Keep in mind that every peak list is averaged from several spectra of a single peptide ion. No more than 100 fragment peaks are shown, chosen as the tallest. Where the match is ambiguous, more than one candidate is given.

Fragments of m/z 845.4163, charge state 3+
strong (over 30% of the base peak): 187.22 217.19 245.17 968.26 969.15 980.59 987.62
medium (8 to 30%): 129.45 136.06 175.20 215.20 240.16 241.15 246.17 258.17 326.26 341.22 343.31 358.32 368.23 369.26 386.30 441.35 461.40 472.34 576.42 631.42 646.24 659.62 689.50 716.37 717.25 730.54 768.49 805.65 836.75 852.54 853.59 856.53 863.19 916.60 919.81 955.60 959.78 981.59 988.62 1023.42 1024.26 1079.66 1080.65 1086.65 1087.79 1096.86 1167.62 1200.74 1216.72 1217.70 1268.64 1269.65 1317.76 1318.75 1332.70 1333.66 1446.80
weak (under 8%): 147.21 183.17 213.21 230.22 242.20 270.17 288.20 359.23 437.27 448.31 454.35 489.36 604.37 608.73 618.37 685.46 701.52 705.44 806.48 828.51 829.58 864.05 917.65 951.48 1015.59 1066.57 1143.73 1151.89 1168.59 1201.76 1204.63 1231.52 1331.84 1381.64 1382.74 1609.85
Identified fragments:
175.20: y1
288.20: y2
448.31: y3
576.42: y4
689.50: y5
852.54: y6
980.59: y7
1079.66: y8
1216.72: y9
1317.76: y10
659.62: y10^2+
1446.80: y11
1609.85: y12
805.65: y12^2+
863.19: y13^2+
919.81: y14^2+
968.26: y15^2+
1096.86: y17^2+
215.20: b2
343.31: b3
472.34: b4
270.17: y2-H2O
1087.79: y17-H2O^2+
326.26: b3-NH3
454.35: b4-H2O
187.22: a2
136.06: Y immonium
853.59: y6 isotope
981.59: y7 isotope
1080.65: y8 isotope
Suggested sequence: TLQEQPLDYETHVQYIQC[Carbamidomethyl]LR
Confidence: 0.99
Alternatives: none
Molecular formula: C111H172N30O36S | Theoretical neutral mass: 2533.2271 Da | Intensity explained: 41% | Bond coverage: 18 of 19 | Order not fixed by the main ion series: T1-L2

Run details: The sample derives from Zea mays. Fragmentation mode: HCD. MS2 resolution: low (0.5 m/z tolerance).